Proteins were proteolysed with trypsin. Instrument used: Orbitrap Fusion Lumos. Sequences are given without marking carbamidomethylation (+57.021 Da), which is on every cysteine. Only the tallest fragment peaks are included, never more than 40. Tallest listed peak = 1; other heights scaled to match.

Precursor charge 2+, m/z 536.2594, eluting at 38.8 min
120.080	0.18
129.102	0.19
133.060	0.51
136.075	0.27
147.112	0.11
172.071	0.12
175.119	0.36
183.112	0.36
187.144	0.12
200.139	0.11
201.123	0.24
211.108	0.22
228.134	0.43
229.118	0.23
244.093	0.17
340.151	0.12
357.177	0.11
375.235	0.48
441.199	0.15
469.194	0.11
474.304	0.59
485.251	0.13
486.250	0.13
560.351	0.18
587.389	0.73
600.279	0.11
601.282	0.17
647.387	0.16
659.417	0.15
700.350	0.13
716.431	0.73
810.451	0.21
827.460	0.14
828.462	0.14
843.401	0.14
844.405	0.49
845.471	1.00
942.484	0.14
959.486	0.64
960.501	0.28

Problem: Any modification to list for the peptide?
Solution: No, none to report.

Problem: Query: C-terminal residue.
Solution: It is arginine (R).

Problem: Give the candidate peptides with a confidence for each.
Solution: LDGSVDFYR, confident, 98%

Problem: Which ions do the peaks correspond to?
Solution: y1 +R 175.119, y3 +FY 485.251, y4 +D 600.279, y7 +GSV 843.401, b2 +LD 229.118, b2-18 211.108, a2 201.123, immonium F 120.080, immonium Y 136.075

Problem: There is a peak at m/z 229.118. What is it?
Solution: The peak at m/z 229.118 is b2: the first 2 residues (LD), charge 1+.

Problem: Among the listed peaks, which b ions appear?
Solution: b2.

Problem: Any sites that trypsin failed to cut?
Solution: Zero.